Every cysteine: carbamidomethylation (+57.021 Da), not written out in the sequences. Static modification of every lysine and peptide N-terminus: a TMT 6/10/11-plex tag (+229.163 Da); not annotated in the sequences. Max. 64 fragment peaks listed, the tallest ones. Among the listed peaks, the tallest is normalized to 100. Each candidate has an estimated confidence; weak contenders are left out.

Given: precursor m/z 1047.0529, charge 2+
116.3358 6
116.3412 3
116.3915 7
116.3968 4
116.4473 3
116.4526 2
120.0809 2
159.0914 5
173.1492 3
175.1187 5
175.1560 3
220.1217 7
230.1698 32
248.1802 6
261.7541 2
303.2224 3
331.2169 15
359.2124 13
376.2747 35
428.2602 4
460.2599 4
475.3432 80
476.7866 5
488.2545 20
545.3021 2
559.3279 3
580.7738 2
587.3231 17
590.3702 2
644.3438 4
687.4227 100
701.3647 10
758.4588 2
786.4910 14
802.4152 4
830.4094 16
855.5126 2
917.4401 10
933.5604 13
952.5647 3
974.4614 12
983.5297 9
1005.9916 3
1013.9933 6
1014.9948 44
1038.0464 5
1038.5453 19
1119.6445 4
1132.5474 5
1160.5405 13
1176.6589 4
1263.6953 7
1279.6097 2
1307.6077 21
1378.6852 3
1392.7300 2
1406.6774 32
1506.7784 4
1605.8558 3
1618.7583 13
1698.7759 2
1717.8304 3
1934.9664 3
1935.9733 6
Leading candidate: EEVNESGWFVPDVK 0.99
Modified residues: only the fixed ones
Formula: C90[13C]8H147N19[15N]2O29
Theoretical neutral mass: 2092.0883 Da
Error: +1.4 ppm
Share of listed intensity explained: 78%
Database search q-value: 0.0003
Protein match: Molybdopterin-dependent oxidoreductase (DQK91_09125, A0A6P1ZGC5)
Protein positions: 28-41
Neutral mass: 2092.091 Da
Peptide ends: one end was not made by the enzyme
Order not fixed by the main ion series: none
Ion assignments: y1 376.27, y2 475.34, y3 590.37, y4 687.42, y5 786.49, y6 933.56, y7 1119.64, y8 1176.66, y9 1263.70, y10 1392.73, y11 1506.78, y12 1605.86, b1 359.21, b2 488.25, b3 587.32, b4 701.36, b5 830.41, b6 917.44, b7 974.46, b8 1160.54, b9 1307.61, b10 1406.68, b12 1618.76, b13 1717.83, a1 331.22, a2 460.26, a3 559.33, a5 802.42, a8 1132.55, a9 1279.61, a10 1378.69, p-H2O(2+) 1038.05, p-NH3(2+) 1038.55, imm(F) 120.08, imm(W) 159.09, whole tag 230.17

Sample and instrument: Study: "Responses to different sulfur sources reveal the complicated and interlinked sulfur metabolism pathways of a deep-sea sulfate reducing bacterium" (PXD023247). Organism(s): Oceanidesulfovibrio marinus. Experimental condition: run type: fraction series; strain: CS1; material: cells. Cleaved with trypsin. Mass spectrometer: Q Exactive Plus. Fragmentation method: HCD.